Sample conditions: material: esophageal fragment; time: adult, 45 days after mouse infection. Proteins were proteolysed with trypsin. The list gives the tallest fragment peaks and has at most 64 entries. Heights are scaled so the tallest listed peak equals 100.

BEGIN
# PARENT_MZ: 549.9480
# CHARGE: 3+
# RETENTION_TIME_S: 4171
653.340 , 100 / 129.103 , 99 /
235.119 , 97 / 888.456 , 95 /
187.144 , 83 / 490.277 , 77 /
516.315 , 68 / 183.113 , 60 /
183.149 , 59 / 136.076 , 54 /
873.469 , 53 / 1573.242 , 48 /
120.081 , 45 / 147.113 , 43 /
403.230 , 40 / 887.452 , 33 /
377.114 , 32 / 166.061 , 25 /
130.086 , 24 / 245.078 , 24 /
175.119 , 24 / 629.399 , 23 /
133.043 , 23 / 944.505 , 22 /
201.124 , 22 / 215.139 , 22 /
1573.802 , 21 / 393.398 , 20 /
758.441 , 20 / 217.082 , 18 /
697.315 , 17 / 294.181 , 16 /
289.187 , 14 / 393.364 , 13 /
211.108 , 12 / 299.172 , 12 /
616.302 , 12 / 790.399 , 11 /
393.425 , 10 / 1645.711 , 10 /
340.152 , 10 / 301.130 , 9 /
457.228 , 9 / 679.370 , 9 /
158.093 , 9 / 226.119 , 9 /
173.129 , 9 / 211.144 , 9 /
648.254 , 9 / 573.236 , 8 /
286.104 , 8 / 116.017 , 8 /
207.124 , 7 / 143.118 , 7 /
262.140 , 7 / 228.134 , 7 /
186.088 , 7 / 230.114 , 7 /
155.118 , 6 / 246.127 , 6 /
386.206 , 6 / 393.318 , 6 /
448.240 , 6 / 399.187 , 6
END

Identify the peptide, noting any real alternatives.
TISEC[Carbamidomethyl]LADELLNAAK (0.99)

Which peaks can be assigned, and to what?
y1 +K 147.113
y3 +AA 289.187
y4 +N 403.230
y5 +L 516.315
y6 +L 629.399
y7 +E 758.441
y8 +D 873.469
y9 +A 944.505
b2 +TI 215.139
y1-18 129.103
y1-17 130.086
y2-17 201.124
y4-17 386.206
b5-18 573.236
a2 187.144
internal-LNA 299.172
internal-SEC[Carbamidomethyl] 377.114
immonium C(cam) 133.043

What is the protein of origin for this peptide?
Putative 40s ribosomal protein S5 (G4V605), residues 158 to 172.